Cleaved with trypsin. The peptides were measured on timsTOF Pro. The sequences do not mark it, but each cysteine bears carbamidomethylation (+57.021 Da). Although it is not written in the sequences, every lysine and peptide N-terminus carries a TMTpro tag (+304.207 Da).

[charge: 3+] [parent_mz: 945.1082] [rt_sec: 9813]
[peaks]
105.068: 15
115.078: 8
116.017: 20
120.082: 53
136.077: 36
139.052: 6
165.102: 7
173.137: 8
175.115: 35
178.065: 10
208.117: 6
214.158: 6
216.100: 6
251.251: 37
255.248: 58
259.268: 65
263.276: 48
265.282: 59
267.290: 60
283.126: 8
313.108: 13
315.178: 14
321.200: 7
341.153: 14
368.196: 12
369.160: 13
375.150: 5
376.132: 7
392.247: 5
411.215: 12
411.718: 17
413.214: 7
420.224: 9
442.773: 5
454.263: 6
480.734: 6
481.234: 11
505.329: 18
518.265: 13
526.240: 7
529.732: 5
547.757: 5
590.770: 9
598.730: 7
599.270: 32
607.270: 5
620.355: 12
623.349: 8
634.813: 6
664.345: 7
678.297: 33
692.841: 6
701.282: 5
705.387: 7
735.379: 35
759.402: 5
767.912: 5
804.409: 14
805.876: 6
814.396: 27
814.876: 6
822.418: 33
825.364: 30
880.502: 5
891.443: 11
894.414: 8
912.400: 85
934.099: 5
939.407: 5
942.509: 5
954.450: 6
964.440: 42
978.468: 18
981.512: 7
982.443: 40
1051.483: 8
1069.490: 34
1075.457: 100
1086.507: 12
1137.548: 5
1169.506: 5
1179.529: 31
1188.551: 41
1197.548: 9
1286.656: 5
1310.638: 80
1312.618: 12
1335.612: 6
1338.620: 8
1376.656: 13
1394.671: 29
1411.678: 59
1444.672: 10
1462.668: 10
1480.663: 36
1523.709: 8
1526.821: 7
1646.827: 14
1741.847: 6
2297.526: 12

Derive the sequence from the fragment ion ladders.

Taking the precursor at m/z 945.1082 with its charge of 3+, we get a neutral mass of 2832.303 Da.

y series, C-terminal end first, starting from the mass of water plus a proton (19.018):
y? 518.265: +499.247 = an unassigned stretch
y? 678.297: +160.032 = C(+57.02)
y? 825.364: +147.067 = F
y? 912.400: +87.036 = S
y? 1075.457: +163.057 = Y
y? 1188.551: +113.094 = L/I
y? 1335.612: +147.061 = F
y? 1523.709: +188.097 = a gap that may be S + T (this step gives no order)
Beyond the last y ion, up to the whole peptide (MH+): 1309.60 = an unassigned stretch

b series, N-terminal end first, starting from the mass of a proton (1.007):
b1 392.247: +391.240 = S with the terminal +304.21
b2 505.329: +113.082 = L/I
b3 620.355: +115.026 = D
b4 735.379: +115.024 = D
b5 822.418: +87.039 = S
b6 982.443: +160.025 = C(+57.02)
b7 1069.490: +87.047 = S
b8 1197.548: +128.058 = Q
b9 1310.638: +113.090 = L/I
b10 1411.678: +101.040 = T

Given the precursor mass, the b ion at 1411.678 and the y ion at 1335.612 break bonds that are 87.03 apart: S

These singly charged ions give only part of the sequence: SLDDSCSQLTSFLYSFC(499.247 Da). L stands for leucine or isoleucine, which have the same mass.

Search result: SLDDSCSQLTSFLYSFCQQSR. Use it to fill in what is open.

QQSR weighs 499.250, for the gap of 499.247.
Calculated mass 2832.302 Da; observed 2832.303 Da.

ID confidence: 0.99
Identified fragments: immonium F (120.082) | immonium Y (136.077) | int. SQ (216.100) | b1 (392.247) | b2 (505.329) | y4 (518.265) | y8-NH3++ (529.732) | b3 (620.355) | y5 (678.297) | b4 (735.379) | b5-H2O (804.409) | b5 (822.418) | y6 (825.364) | y7 (912.400) | a6 (954.450) | b6-H2O (964.440) | b6 (982.443) | b7-H2O (1051.483) | b7 (1069.490) | y8 (1075.457) | b8-H2O (1179.529) | y9 (1188.551) | b8 (1197.548) | b9 (1310.638) | y10 (1335.612) | b10 (1411.678) | b11-H2O (1480.663) | y12 (1523.709) | b13-NH3 (1741.847)